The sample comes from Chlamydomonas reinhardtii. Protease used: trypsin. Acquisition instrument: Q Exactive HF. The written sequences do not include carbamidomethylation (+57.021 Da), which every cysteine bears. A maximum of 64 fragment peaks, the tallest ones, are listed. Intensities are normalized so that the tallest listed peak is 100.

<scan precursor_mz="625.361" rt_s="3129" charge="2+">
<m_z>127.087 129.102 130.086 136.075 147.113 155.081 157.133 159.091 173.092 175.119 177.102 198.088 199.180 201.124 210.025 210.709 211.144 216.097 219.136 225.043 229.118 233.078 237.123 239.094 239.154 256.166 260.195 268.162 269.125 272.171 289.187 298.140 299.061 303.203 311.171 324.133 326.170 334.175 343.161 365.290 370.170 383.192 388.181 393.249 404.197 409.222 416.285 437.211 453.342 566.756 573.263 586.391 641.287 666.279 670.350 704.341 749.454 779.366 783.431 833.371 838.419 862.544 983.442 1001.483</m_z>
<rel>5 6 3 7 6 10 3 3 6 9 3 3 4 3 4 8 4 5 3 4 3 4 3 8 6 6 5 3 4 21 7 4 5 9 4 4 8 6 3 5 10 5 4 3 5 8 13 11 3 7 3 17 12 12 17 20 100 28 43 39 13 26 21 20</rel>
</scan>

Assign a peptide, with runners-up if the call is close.
  TANTIYGIIGVK (99%)

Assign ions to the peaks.
147.113,y1+
303.203,y3+
416.285,y4+
586.391,y6+
749.454,y7+
862.544,y8+
173.092,b2+
388.181,b4+
129.102,y1-H2O+
130.086,y1-NH3+
155.081,b2-H2O+
269.125,b3-H2O+
370.170,b4-H2O+
334.175,int. IYG
136.075,imm Y

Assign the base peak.
The peak at m/z 749.454 comes from y7+, that is, the last 7 residues (YGIIGVK), charge 1+.